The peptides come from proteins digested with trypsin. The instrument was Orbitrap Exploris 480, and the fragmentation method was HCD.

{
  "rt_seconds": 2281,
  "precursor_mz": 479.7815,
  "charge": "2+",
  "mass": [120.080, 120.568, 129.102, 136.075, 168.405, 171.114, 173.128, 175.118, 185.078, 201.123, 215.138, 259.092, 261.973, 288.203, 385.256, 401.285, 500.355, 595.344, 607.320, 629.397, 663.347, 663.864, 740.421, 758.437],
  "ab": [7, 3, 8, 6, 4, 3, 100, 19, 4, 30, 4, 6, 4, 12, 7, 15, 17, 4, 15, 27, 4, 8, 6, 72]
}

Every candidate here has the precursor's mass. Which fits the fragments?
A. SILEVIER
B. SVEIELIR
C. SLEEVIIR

C - SLEEVIIR.

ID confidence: 99%
Labelled peaks: 175.118 = y1, 288.203 = y2, 401.285 = y3, 500.355 = y4, 629.397 = y5, 758.437 = y6, 201.123 = b2, 740.421 = y6-H2O, 173.128 = a2, 259.092 = EE internal